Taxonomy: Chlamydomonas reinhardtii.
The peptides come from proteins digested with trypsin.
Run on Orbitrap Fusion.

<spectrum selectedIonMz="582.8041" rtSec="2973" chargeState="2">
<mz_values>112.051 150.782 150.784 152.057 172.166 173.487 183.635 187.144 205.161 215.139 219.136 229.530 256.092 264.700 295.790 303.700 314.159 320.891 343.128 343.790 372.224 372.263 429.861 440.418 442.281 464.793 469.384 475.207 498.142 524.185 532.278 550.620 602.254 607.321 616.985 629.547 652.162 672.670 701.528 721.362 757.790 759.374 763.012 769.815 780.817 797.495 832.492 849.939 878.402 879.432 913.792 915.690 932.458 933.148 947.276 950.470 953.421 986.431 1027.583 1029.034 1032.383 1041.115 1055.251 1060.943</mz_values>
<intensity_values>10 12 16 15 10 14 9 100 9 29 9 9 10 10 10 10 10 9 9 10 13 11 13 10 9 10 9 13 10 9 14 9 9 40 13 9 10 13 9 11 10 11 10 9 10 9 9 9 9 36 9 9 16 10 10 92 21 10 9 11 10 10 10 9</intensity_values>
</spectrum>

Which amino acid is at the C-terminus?
Residue: arginine (R).

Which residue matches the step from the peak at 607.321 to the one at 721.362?
Taking the difference yields 114.041, in agreement with asparagine (N), residue mass 114.043.

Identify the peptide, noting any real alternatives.
TLAGTNPTFSR
Chance of being right: 99%

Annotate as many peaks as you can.
a2+	187.14
b2+	215.14
y10++	532.28
y5+	607.32
y6+	721.36
y8+	879.43
y9-H2O+	932.46
y9+	950.47

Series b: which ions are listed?
b2.

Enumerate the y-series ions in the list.
y5, y6, y8, y9 and y10.